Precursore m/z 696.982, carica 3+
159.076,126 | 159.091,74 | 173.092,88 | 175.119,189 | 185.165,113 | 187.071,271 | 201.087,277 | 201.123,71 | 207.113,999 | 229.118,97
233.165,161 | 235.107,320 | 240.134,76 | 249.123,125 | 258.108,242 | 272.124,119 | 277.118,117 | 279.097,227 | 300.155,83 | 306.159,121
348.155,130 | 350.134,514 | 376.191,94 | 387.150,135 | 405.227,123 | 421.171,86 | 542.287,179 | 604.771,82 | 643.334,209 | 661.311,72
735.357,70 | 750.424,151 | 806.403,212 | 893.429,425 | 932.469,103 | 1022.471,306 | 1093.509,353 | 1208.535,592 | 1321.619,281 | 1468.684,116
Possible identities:
* AYDAAEFLDAESYTHVMR (confidence 99%)
Molecular formula: C92H133N23O31S | Backbone bonds with an ion: 15 of 17 | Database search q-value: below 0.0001 | Source protein: Glutathione S-transferase family protein (SPO0953, Q5LUU9) | Organism: Ruegeria pomeroyi | Order taken from the database: A1-Y2, A5-E6
What each peak is:
159.076,126 = int DA-CO | 159.091,74 = n/a | 173.092,88 = int AE-CO | 175.119,189 = y1+ | 185.165,113 = n/a | 187.071,271 = int DA | 201.087,277 = int AE | 201.123,71 = int LD-CO | 207.113,999 = a2+ | 229.118,97 = int LD
233.165,161 = n/a | 235.107,320 = b2+ | 240.134,76 = n/a | 249.123,125 = int EF-CO | 258.108,242 = int DAA | 272.124,119 = int AAE | 277.118,117 = int EF | 279.097,227 = int YD | 300.155,83 = int LDA | 306.159,121 = y2+
348.155,130 = int AEF | 350.134,514 = b3+ | 376.191,94 = n/a | 387.150,135 = int DAAE | 405.227,123 = y3+ | 421.171,86 = b4+ | 542.287,179 = y4+ | 604.771,82 = y10++ | 643.334,209 = y5+ | 661.311,72 = y11++
735.357,70 = n/a | 750.424,151 = n/a | 806.403,212 = y6+ | 893.429,425 = y7+ | 932.469,103 = n/a | 1022.471,306 = y8+ | 1093.509,353 = y9+ | 1208.535,592 = y10+ | 1321.619,281 = y11+ | 1468.684,116 = y12+

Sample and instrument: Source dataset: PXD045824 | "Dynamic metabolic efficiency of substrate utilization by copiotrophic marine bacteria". Species listed for the study: Alteromonas macleodii and Ruegeria pomeroyi DSS-3. Recorded for this sample: strain: DSS-3; material: cells; medium: glucose + acetate. Proteolysis: trypsin. The measurements were made on Orbitrap Fusion.